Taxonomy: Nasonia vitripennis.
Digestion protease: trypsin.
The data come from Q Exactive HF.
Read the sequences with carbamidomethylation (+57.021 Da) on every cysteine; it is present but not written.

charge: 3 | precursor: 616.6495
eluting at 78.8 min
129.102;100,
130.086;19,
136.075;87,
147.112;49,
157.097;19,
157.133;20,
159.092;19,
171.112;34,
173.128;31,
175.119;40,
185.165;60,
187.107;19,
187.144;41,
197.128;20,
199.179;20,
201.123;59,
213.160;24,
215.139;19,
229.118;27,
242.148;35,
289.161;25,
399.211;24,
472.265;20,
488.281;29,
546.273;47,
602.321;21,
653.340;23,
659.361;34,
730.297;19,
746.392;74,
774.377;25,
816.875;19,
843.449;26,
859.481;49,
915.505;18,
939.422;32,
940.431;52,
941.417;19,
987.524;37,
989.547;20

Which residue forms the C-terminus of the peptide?
Arginine, written R.

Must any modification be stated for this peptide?
Yes. To report: oxidation on M7.

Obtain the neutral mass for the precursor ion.
The calculation (m/z − 1.00728) × 3 returns 1846.927 Da.

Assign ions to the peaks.
129.102,a2
746.392,y6
859.481,y7
546.273,y4
175.119,y1
987.524,y8
659.361,y5
399.211,y3
730.297,b7-H2O
157.097,b2

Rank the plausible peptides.
VGTDLDM[Oxidation]IQLSIFSHR (confidence 0.99)

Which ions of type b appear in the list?
b2.